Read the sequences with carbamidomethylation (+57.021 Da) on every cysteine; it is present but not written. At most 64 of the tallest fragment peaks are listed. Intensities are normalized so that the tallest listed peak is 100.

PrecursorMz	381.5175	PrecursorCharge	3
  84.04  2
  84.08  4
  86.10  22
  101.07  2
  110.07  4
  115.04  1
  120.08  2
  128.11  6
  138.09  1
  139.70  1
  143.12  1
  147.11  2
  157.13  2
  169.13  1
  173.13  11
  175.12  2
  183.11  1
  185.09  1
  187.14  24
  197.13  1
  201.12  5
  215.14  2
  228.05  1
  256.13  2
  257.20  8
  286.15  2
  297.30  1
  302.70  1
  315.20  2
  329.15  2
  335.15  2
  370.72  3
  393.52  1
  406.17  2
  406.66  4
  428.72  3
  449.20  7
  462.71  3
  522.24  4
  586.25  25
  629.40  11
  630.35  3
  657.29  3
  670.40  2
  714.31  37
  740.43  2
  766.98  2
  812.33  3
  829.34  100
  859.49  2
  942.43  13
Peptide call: VTIN(+0.98)GAHNCR, firm, 99%
Formula: C45H75N17O16S
Share of listed intensity explained: 77%
Backbone bonds with an ion: 9 of 9
Peaks accounted for:
86.10: immonium L/I
110.07: immonium H
173.13: a2
175.12: y1
183.11: b2-H2O
187.14: internal TI-CO
197.13: internal TI-H2O
201.12: b2
215.14: internal TI
329.15: y5^2
335.15: y2
406.66: y7-NH3^2
449.20: y3
522.24: y9^2
586.25: y4
657.29: y5
714.31: y6
829.34: y7
942.43: y8

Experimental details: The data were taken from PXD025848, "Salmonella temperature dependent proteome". Sample from Salmonella enterica subsp. enterica serovar Typhimurium str. 14028S. The peptides come from proteins digested with trypsin. Instrument | Q Exactive.